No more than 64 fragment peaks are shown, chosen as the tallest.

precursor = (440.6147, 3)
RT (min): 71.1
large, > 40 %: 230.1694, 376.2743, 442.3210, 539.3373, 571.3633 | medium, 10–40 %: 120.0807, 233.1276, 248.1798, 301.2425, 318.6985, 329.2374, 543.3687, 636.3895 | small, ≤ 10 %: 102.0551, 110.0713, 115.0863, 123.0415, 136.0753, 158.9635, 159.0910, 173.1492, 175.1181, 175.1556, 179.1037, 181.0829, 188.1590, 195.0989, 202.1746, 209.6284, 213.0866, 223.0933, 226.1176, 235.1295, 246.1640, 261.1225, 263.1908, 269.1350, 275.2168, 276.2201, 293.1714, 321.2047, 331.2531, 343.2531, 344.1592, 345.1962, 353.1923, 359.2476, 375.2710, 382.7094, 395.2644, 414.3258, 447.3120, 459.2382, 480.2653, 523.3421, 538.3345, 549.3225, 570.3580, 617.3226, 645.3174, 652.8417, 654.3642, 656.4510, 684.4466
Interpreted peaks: 376.27 = y1 +K(tmt), 539.34 = y2 +Y, 636.39 = y3 +P, 318.70 = y3++, 343.25 = b1 +(tmt)-I, 442.32 = b2 +V, 571.36 = b3 +E, 684.45 = b4 +I, 359.25 = y1-NH3, 414.33 = a2, 543.37 = a3, 656.45 = a4, 233.13 = internal PY-CO, 261.12 = internal PY, 102.06 = immonium E, 136.08 = immonium Y, 230.17 = tag ion
Ranked matches:
#1 (tmt)-IVEIPYK(tmt), 95%
Elemental formula: C58[13C]8H108N10[15N]2O15
Error: -3.3 ppm
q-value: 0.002
Measured neutral mass: 1318.822 Da
Order taken from the database: none

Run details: Organism of origin: Mus musculus. Enzyme used for proteolysis: trypsin. Note that the data were acquired on Q Exactive Plus with HCD fragmentation.